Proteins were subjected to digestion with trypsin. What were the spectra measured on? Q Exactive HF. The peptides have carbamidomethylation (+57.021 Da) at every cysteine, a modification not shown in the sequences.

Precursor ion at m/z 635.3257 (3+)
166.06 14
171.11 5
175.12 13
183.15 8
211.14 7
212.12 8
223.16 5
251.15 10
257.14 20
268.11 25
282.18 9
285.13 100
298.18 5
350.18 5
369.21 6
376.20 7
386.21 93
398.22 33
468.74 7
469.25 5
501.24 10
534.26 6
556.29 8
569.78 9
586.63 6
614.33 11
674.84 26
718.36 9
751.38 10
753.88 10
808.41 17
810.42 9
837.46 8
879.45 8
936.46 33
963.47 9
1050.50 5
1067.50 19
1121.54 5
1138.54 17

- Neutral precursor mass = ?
  Evaluating 3 × (m/z − 1.00728) gives 1902.955 Da.

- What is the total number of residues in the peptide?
  Its length is 18 residues.

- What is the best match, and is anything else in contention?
  FHLASPLAMGAGHIDPNR (0.99)

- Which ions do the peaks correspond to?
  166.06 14 ?
171.11 5 ?
175.12 13 y1
183.15 8 int PL-CO
211.14 7 int PL
212.12 8 ?
223.16 5 int HL-CO
251.15 10 int HL
257.14 20 a2
268.11 25 ?
282.18 9 int PLA
285.13 100 b2
298.18 5 int SPL
350.18 5 ?
369.21 6 int LASP
376.20 7 y6 2+
386.21 93 y3
398.22 33 b3
468.74 7 y9 2+
469.25 5 ?
501.24 10 y4
534.26 6 y10 2+
556.29 8 b5
569.78 9 y11 2+
586.63 6 ?
614.33 11 y5
674.84 26 y13 2+
718.36 9 y14 2+
751.38 10 y6
753.88 10 y15 2+
808.41 17 y7
810.42 9 y16 2+
837.46 8 b8
879.45 8 y8
936.46 33 y9
963.47 9 ?
1050.50 5 ?
1067.50 19 y10
1121.54 5 ?
1138.54 17 y11

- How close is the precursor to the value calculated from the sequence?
  The deviation from the calculated m/z of 635.3247 is +1.6 ppm.